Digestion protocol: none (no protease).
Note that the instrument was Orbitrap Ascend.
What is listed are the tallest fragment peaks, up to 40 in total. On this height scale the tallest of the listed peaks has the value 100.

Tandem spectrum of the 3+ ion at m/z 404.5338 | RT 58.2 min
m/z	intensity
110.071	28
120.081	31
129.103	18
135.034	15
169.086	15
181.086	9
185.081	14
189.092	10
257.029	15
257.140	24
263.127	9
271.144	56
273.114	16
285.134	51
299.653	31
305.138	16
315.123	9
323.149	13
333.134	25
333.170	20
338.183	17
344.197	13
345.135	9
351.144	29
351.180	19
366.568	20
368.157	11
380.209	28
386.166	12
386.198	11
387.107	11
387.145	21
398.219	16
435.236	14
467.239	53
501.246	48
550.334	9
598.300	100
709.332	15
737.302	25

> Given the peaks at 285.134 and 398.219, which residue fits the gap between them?
The spacing comes out at 113.085. That corresponds to leucine or isoleucine (L/I), residue mass 113.084.

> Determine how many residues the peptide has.
Residue count: 9.

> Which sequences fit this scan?
- HFISEPYRY (0.99)

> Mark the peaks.
immonium H = 110.071, immonium F = 120.081, a2 = 257.140, b2 = 285.134, y4 2+ = 299.653, y2 = 338.183, b3-H2O = 380.209, b3 = 398.219, b4-H2O = 467.239, y3 = 501.246, y4 = 598.300, y5-H2O = 709.332

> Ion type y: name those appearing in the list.
y2, y3 and y4.

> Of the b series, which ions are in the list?
b2 and b3.